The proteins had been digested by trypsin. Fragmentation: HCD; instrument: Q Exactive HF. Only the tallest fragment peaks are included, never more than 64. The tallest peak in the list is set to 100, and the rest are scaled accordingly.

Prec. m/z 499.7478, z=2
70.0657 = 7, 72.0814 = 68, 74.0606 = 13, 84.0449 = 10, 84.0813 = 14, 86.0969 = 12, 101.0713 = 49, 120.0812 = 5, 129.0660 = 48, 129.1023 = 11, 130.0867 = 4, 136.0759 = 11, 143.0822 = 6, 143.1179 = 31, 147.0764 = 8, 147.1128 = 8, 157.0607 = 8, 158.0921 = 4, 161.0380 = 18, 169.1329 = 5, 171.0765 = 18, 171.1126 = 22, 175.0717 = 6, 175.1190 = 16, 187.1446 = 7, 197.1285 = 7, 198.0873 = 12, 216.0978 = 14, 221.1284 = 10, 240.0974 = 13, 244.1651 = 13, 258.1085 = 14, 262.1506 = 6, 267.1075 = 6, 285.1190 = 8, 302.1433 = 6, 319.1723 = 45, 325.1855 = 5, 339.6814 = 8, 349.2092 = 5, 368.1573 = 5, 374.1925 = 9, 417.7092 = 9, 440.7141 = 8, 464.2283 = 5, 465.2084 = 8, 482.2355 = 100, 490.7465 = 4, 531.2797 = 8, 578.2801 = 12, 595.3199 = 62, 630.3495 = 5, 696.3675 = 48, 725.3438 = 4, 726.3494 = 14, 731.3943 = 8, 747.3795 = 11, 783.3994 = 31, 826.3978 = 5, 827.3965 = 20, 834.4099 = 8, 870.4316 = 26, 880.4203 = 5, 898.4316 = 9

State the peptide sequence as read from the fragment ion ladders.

The neutral mass calculated from the precursor m/z 499.7478 and charge 2+ is 997.481 Da.

y series, read from the C-terminus, starting from water plus a proton (19.018):
y1 175.1190: +156.1012 = R
y2 262.1506: +87.0316 = S
y3 319.1723: +57.0217 = G
y4 482.2355: +163.0632 = Y
y5 595.3199: +113.0844 = L/I
y6 696.3675: +101.0476 = T
y7 783.3994: +87.0319 = S
y8 870.4316: +87.0322 = S
Last y -> MH+ (whole peptide): 128.06 = a mass that would fit Q, or A + G

For the b series, read from the N-terminus and start from a proton (1.007):
b(n) 129.0660: +128.0587 = a mass that would fit Q, or A + G
b(n) 216.0978: +87.0318 = S

Result: <gap 128.0587>SSTLYGSR, incomplete where a mass is shown. L stands for leucine or isoleucine, which have the same mass.

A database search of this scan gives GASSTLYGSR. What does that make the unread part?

Gap 128.0587 -> GA (128.059)
Whole peptide: calculated 997.483 Da, measured 997.481.

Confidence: 0.99
Annotation: 482.2355 = y4; 595.3199 = y5; 101.0713 = a2; 696.3675 = y6; 129.0660 = b2; 319.1723 = y3; 783.3994 = y7; 870.4316 = y8; 175.1190 = y1; 216.0978 = b3; 74.0606 = Imm-T; 198.0873 = b3-18; 86.0969 = Imm-L/I; 136.0759 = Imm-Y; 285.1190 = b4-18; 339.6814 = y6-18^2; 465.2084 = y4-17; 147.0764 = internal-SS-28; 157.0607 = internal-SS-18; 175.0717 = internal-SS; 302.1433 = y3-17; 262.1506 = y2; 464.2283 = y4-18; 490.7465 = parent-18^2; 158.0921 = y1-17
Further peaks fit a co-eluting peptide: VATFNDTTK (2+, m/z 498.75): 147.1128 = y1; 171.1126 = b2; 349.2092 = y3; 578.2801 = y5; 725.3438 = y6; 826.3978 = y7